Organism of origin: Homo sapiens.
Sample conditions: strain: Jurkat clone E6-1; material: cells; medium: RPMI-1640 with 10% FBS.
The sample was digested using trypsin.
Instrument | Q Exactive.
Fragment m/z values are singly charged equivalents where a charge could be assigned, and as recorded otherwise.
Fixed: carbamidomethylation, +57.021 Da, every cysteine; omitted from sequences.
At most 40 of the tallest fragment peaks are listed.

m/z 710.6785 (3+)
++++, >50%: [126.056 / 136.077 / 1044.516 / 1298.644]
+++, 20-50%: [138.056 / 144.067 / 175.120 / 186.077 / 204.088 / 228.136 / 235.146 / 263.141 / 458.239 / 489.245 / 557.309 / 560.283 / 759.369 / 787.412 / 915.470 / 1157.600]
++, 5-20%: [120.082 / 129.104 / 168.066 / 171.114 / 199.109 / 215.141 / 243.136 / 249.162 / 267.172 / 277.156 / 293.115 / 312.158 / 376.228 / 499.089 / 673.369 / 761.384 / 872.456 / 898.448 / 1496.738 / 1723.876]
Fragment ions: 138.056 is HexNAc fragment oxonium, 144.067 is HexNAc fragment oxonium, 168.066 is HexNAc-2H2O oxonium, 171.114 is int PT-28, 175.120 is y1, 186.077 is HexNAc-H2O oxonium, 199.109 is int PT, 204.088 is HexNAc oxonium, 228.136 is b2, 312.158 is int DVP, 458.239 is y4, 557.309 is y5, 759.369 is y7, 872.456 is y8, 1298.644 is y13, 1496.738 is y15, 1723.876 is Y0
Ranking:
#1 LNPTPGSNAISDVPGER with O-linked sugar of composition HexNAc2 (+406.159 Da); the site is not settled - 90%